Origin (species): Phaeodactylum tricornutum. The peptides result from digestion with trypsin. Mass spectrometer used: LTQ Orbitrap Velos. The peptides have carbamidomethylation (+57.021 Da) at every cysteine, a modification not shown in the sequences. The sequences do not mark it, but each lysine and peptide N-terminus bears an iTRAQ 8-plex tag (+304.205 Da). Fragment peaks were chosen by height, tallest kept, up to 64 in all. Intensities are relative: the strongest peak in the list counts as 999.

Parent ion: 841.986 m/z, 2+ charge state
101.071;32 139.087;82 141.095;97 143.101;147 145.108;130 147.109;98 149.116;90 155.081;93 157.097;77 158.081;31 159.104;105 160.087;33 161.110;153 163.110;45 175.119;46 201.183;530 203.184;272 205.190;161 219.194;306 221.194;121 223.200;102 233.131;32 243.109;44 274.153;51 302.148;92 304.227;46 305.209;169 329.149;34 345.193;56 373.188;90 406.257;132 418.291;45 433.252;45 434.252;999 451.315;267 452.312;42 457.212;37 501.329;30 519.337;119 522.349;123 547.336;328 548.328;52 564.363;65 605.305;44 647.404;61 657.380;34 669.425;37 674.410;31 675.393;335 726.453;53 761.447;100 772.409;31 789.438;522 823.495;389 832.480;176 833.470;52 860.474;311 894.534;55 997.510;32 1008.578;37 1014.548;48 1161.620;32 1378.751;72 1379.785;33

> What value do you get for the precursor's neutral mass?
Multiplying (m/z − 1.00728) by 2 gives a neutral mass of 1681.957 Da.

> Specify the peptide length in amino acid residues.
10 residues.

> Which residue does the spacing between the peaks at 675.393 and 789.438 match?
For a gap of 114.045, the match is asparagine (N), with residue mass 114.043.

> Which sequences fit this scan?
ELQNAPGFAK, probability 0.99

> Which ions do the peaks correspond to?
ion	m/z
Q immonium	101.071
internal PG	155.081
internal QN	243.109
internal PGF	302.148
intact tag	305.209
internal APGF	373.188
a1	406.257
b1	434.252
y1	451.315
a2	519.337
y2	522.349
b2	547.336
a3	647.404
b3-H2O	657.380
y3	669.425
b3	675.393
y4	726.453
a4	761.447
b4-NH3	772.409
b4	789.438
y5	823.495
a5	832.480
p-NH3^2	833.470
b5	860.474
y6	894.534
b7-NH3	997.510
y7	1008.578
b7	1014.548
b8	1161.620

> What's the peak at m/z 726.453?
m/z 726.453 corresponds to y4, i.e. the last 4 residues (GFAK), charge 1+.

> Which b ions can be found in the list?
b1, b2, b3, b4, b5, b7 and b8.

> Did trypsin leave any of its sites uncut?
None.